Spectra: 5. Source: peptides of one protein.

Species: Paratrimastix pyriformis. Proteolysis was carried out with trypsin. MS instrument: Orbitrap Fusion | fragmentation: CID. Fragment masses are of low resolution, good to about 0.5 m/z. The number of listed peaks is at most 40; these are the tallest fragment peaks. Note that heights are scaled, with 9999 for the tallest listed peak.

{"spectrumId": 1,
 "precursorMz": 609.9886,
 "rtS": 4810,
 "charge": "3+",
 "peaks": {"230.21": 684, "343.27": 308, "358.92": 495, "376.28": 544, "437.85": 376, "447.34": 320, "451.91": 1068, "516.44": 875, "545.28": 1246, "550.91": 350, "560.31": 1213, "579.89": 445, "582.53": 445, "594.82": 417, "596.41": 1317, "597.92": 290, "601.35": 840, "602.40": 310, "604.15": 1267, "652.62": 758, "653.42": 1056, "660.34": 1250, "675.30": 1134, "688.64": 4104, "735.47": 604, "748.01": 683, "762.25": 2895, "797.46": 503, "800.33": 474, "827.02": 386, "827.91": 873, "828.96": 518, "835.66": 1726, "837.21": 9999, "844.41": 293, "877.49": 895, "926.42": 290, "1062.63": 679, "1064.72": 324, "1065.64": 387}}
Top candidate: [+229.1629]-EK[+229.1629]GEEC[+57.0215]LAFMR - confident, 99%
Interpreted peaks: b(4)(2+) at 451.91 | b(5)(2+) at 516.44 | b(6)(2+) at 596.41 | prec-H2O(3+) at 604.15 | b(8)(2+) at 688.64 | y(10)(2+) at 735.47 | b(9)(2+) at 762.25 | y(6) at 797.46 | b(10)(2+) at 827.91 | y(7) at 926.42

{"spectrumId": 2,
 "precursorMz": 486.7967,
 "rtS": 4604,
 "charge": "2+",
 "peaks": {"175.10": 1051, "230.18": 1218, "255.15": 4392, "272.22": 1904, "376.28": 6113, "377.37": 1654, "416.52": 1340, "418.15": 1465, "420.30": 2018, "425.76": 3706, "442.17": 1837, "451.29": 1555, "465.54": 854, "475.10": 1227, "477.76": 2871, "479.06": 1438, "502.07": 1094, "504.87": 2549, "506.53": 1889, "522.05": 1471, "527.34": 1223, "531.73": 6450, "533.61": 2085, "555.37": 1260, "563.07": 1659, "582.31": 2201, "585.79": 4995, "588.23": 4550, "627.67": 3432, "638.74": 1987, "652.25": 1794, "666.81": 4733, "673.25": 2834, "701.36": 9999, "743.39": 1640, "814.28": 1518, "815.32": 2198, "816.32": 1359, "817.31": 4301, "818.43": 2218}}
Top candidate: [+229.1629]-GMIGIPR - confident, 98%
Interpreted peaks: y(1) at 175.10 | y(2) at 272.22 | b(2) at 418.15 | y(4) at 442.17 | prec-H2O(2+) at 477.76 | y(5) at 555.37 | b(4) at 588.23 | b(5) at 701.36

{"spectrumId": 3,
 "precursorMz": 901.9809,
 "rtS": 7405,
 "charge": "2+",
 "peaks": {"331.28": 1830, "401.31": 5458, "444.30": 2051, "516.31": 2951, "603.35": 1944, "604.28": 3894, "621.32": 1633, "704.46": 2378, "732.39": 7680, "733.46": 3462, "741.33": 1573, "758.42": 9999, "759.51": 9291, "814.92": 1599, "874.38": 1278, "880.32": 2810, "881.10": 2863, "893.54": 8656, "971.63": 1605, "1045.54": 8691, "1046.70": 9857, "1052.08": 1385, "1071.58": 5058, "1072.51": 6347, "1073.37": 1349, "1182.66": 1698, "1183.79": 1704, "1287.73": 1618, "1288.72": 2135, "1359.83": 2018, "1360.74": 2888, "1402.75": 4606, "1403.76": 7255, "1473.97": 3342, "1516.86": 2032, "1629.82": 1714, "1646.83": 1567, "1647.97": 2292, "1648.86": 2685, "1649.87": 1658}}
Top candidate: [+229.1629]-TLC[+57.0215]QPTDLEDILR - confident, 99%
Interpreted peaks: b(1) at 331.28 | y(3) at 401.31 | b(2) at 444.30 | y(4) at 516.31 | b(3) at 604.28 | a(4) at 704.46 | b(4) at 732.39 | b(4)+i at 733.46 | y(6)-NH3 at 741.33 | y(6) at 758.42 | b(7) at 1045.54 | y(9) at 1071.58 | y(10)-NH3 at 1182.66 | b(9) at 1287.73 | y(11) at 1359.83 | b(10) at 1402.75

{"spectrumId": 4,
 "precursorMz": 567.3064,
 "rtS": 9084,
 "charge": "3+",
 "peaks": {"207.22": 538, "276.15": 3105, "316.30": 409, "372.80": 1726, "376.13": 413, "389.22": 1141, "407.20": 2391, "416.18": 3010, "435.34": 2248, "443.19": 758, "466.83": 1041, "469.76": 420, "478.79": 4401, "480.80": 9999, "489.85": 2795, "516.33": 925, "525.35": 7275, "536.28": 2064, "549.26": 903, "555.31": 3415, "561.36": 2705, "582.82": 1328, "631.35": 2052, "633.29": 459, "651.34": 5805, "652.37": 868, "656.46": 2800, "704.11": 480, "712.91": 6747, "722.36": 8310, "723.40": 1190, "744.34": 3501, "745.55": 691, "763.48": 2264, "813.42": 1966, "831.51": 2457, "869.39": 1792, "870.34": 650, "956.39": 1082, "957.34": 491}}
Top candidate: [+229.1629]-VNMGLSFADFLTR - confident, 99%
Interpreted peaks: y(2) at 276.15 | b(4)(2+) at 316.30 | b(5)(2+) at 372.80 | y(3) at 389.22 | b(6)-H2O(2+) at 407.20 | b(6)(2+) at 416.18 | y(7)(2+) at 435.34 | b(2) at 443.19 | y(8)-H2O(2+) at 469.76 | y(8)(2+) at 478.79 | b(7)-H2O(2+) at 480.80 | b(7)(2+) at 489.85 | b(8)-H2O(2+) at 516.33 | b(8)(2+) at 525.35 | y(4) at 536.28 | prec-H2O(3+) at 561.36 | b(9)(2+) at 582.82 | b(4) at 631.35 | y(5)-H2O at 633.29 | y(5) at 651.34 | y(5)+i at 652.37 | b(10)(2+) at 656.46 | b(11)(2+) at 712.91 | y(6) at 722.36 | y(6)+i at 723.40 | b(5) at 744.34 | b(12)(2+) at 763.48 | b(6)-H2O at 813.42 | b(6) at 831.51 | y(7) at 869.39 | y(7)+i at 870.34 | y(8) at 956.39 | y(8)+i at 957.34

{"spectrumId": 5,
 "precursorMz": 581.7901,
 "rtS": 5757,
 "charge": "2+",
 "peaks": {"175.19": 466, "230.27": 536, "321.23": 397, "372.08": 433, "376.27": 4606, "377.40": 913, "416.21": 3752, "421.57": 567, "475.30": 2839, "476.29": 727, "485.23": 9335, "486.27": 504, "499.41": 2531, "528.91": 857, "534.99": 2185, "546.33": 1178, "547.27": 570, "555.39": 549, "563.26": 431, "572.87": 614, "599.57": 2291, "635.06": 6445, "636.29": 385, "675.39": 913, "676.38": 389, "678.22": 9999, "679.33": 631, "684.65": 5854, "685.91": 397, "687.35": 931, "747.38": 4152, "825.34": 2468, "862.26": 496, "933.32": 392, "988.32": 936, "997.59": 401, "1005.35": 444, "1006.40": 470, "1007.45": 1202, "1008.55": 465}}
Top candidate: [+229.1629]-ADFDFYR - confident, 99%
Interpreted peaks: y(1) at 175.19 | y(2)-NH3 at 321.23 | b(2) at 416.21 | y(3) at 485.23 | y(3)+i at 486.27 | b(3) at 563.26 | prec-H2O(2+) at 572.87 | b(4) at 678.22 | b(4)+i at 679.33 | y(5) at 747.38 | b(5) at 825.34 | y(6) at 862.26 | b(6) at 988.32

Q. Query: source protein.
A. N-acetyl-D-glucosamine kinase (PAPYR_4135, A0ABQ8UMP5).